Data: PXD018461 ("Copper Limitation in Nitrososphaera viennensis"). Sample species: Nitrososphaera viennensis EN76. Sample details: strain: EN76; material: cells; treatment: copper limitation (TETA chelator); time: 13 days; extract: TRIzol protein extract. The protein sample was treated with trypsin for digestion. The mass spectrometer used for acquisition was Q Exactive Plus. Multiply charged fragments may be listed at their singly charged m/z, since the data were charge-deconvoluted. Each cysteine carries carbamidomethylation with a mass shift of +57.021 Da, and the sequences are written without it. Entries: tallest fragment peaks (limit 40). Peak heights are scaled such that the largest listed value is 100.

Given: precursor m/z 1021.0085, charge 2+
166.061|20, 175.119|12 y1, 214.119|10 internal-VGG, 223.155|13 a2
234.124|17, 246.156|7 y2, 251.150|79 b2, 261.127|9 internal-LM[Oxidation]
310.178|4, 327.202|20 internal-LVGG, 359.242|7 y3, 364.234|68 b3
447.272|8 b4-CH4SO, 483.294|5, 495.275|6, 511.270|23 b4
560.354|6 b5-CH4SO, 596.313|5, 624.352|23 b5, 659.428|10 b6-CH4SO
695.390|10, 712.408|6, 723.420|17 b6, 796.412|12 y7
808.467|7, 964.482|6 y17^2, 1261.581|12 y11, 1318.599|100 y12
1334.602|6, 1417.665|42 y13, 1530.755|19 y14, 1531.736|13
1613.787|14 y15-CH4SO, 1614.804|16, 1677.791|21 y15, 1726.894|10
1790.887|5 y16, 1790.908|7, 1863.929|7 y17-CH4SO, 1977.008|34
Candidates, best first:
1) IHLM[Oxidation]LVGGNYMGNHELAR [99%]
Chemical formula: C88H141N27O25S2 | Theoretical neutral mass: 2040.0033 Da | Share of listed intensity explained: 77% | Bond coverage: 11 of 17 | From protein: Uncharacterized protein (NVIE_014250, A0A060HK41) | Protein positions: 51-68 | Observed mass: 2040.002 Da | Order not shown by the fragments: G8-M11, G12-E15